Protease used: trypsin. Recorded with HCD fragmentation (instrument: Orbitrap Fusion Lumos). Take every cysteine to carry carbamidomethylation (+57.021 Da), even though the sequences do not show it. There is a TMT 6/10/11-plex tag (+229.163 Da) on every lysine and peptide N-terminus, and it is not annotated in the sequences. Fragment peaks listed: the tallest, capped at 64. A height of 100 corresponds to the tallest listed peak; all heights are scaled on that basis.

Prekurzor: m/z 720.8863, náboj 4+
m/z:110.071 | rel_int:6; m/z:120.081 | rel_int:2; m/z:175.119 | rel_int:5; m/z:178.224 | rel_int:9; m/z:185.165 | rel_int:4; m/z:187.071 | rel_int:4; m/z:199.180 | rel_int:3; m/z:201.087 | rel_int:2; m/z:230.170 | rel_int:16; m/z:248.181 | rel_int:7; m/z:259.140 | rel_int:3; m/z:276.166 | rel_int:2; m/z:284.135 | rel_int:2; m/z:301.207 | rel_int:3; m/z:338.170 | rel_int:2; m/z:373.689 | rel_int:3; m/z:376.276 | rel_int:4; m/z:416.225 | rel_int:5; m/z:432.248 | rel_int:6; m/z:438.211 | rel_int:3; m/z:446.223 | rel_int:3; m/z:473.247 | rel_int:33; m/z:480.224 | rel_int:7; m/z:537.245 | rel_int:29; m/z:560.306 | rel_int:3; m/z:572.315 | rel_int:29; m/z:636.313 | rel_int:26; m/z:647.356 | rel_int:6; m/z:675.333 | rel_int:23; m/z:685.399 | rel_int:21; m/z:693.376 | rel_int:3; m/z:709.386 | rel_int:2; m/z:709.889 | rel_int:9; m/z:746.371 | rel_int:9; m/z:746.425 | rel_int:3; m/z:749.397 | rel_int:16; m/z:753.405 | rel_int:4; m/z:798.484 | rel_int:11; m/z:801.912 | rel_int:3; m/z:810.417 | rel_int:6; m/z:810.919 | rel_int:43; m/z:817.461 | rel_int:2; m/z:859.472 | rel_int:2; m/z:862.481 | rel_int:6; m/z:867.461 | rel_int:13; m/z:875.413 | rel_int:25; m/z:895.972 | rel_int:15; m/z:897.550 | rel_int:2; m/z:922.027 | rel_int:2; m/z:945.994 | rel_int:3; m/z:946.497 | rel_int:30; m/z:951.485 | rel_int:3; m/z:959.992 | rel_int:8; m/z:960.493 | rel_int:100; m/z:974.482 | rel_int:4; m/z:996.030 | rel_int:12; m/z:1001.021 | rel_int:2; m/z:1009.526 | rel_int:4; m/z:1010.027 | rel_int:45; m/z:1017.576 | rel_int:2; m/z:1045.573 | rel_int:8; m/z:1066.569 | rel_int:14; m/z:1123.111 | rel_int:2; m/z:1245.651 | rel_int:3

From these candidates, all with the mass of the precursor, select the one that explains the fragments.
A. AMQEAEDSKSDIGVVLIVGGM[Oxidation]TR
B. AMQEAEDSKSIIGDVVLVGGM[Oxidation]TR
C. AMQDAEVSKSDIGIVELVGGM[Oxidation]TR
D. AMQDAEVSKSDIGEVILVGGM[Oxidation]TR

D: AMQDAEVSKSDIGEVILVGGM[Oxidation]TR. Matched b and y fragment ions: 14 for A, 11 for B, 20 for C and 23 for D.

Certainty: 99%
Labelled peaks: y1 +R (175.119); y2 +T (276.166); y4 +GM[Oxidation] (480.224); y5 +G (537.245); y6 +V (636.313); y7 +L (749.397); y8 +I (862.481); b1 +A (301.207); b2 +M (432.248); b3 +Q (560.306); b4 +D (675.333); b5 +A (746.371); b6 +E (875.413); b7 +V (974.482); b9^2 +SK (709.889); b10^2 +S (753.405); b11^2 +D (810.919); b12^2 +I (867.461); b13^2 +G (895.972); b14^2 +E (960.493); b15^2 +V (1010.027); b16^2 +I (1066.569); b17^2 +L (1123.111); y2-17 (259.140); y4-64 (416.225); y5-64 (473.247); y6-64 (572.315); y7-64 (685.399); y8-64 (798.484); y9-64 (897.550); b11-18^2 (801.912); b14-18^2 (951.485); b15-18^2 (1001.021); int DA (187.071); int AE (201.087); int SKSD (647.356); cleaved tag (230.170)